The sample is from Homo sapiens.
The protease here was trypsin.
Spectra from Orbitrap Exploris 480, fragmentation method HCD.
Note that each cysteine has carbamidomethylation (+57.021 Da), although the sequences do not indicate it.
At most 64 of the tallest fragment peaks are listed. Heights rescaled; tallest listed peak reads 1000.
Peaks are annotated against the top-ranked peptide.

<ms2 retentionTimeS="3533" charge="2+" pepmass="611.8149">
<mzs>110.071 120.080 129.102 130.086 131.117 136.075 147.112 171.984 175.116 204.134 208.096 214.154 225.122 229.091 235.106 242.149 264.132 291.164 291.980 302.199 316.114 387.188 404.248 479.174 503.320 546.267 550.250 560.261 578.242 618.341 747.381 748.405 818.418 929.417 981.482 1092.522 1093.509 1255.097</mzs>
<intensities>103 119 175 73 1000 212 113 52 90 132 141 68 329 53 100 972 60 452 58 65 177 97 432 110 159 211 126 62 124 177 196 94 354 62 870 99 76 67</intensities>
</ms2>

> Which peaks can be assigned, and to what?
m/z 147.112: y(1)
m/z 204.134: y(2)
m/z 291.164: y(3)
m/z 404.248: y(4)
m/z 503.320: y(5)
m/z 618.341: y(6)
m/z 747.381: y(7)
m/z 818.418: y(8)
m/z 981.482: y(9)
m/z 242.149: b(2)
m/z 129.102: y(1)-H2O
m/z 130.086: y(1)-NH3
m/z 1092.522: y(10)-NH3
m/z 546.267: y(10)-H2O^2
m/z 225.122: b(2)-NH3
m/z 214.154: a(2)
m/z 235.106: YA internal
m/z 316.114: AED internal
m/z 479.174: YAED internal
m/z 136.075: imm. Y

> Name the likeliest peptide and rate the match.
LQYAEDVLSGK
Confidence: 99%

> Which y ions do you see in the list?
y1, y2, y3, y4, y5, y6, y7, y8 and y9.